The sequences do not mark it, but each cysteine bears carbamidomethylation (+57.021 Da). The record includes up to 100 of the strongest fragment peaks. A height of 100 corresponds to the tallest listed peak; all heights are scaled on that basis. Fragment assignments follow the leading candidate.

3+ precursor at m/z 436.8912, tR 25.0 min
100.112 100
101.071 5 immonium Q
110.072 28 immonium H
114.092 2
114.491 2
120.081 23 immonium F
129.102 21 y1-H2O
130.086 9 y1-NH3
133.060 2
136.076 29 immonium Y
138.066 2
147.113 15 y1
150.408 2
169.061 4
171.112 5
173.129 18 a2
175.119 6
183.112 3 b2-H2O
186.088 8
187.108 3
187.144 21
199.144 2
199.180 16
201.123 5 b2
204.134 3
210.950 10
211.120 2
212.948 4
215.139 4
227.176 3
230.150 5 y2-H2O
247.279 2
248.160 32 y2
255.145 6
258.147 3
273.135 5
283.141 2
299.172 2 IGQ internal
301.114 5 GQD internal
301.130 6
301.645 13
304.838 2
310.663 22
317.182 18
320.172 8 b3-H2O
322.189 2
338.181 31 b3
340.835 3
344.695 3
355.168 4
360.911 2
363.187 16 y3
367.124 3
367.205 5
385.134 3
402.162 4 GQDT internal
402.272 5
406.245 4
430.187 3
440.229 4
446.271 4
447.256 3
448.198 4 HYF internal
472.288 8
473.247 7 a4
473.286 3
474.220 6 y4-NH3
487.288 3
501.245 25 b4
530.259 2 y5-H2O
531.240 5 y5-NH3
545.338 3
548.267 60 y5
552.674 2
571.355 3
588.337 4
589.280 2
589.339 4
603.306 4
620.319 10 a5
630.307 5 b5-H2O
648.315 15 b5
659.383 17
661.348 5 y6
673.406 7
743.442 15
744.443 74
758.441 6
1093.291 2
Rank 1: SLHYFIGQDTK
How sure: secure
Formula: C60H89N15O18 | Monoisotopic mass: 1307.6510 Da | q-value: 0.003 | Order not fixed by the main ion series: S1-L2, G7-Q8

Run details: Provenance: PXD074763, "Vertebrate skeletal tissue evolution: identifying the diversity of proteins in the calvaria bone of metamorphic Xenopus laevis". Species: Xenopus laevis. The sample: material: calvaria bone (frontoparietal); time: stage NF60 (metamorphic tadpole). Cleaved with trypsin. Instrument = Q Exactive HF-X; fragmentation = HCD.